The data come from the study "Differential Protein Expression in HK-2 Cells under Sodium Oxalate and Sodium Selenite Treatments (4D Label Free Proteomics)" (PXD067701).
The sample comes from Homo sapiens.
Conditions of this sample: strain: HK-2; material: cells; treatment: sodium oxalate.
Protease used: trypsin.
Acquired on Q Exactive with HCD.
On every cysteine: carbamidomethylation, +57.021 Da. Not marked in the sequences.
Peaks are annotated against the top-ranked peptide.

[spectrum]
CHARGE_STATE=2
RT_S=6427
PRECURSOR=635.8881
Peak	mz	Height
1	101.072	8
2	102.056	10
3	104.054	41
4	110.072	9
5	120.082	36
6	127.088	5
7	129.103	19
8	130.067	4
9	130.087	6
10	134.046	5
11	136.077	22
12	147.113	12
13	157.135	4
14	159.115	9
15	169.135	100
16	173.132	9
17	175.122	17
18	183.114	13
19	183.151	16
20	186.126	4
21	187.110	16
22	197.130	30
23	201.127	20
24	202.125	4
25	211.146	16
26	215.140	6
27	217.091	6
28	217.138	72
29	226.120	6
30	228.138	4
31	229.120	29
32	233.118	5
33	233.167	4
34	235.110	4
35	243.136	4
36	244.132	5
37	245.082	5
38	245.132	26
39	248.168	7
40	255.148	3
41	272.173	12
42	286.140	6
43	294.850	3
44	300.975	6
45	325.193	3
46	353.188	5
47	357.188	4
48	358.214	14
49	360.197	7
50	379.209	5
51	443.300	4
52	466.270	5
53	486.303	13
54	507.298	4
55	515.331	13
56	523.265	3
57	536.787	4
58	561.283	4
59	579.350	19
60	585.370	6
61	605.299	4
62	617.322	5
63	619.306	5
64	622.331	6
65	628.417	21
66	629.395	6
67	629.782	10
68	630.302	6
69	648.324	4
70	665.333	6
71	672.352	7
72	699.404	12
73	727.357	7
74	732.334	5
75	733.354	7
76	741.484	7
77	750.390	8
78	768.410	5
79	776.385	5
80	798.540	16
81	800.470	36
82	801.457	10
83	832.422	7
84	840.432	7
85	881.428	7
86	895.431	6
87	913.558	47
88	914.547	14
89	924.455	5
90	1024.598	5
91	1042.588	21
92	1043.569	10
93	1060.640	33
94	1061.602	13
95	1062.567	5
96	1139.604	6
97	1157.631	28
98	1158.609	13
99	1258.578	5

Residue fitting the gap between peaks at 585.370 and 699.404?
Difference 114.034, in line with asparagine (N) (residue mass 114.043).

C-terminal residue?
That is arginine (R).

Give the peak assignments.
y1 175.122
y2 272.173
y4 486.303
y5 585.370
y6 699.404
y7 800.470
y8 913.558
y9 1060.640
y10++ 579.350
b2 211.146
b3 358.214
y2-NH3 255.148
y9-H2O 1042.588
y9-NH3 1043.569
a2 183.151
imm. F 120.082

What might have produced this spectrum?
LPFLTNVTLPR (0.99)

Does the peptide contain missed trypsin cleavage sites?
Missed sites: 0.

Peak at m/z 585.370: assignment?
m/z 585.370 is assigned as y5, that is, the last 5 residues (VTLPR), charge 1+.

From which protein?
Acyl-CoA:lysophosphatidylglycerol acyltransferase 1 (LPGAT1, Q92604), residues 204 to 214.

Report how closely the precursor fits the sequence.
Theory gives m/z 635.8795; the error is then +13.5 ppm.